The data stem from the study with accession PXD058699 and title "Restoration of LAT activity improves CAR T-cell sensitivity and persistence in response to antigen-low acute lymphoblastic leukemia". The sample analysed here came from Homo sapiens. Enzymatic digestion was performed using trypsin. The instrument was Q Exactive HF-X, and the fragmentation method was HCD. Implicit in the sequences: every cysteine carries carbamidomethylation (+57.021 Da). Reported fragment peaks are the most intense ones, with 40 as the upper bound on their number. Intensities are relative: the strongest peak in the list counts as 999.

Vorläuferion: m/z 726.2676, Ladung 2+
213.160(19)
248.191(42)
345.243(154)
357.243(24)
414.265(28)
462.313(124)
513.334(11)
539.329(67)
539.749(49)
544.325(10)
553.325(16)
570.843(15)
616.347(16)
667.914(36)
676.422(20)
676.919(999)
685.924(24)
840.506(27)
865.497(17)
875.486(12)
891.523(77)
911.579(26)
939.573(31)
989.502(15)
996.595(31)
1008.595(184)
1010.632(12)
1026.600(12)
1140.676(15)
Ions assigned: {"y9-98(2+)": 539.75}
Proposed sequence: DCS[+79.9663]PTCWEQGK[+4.0251], toss-up; DCSPT[+79.9663]CWEQGK[+4.0251], long shot
The doubt is over which residue is modified.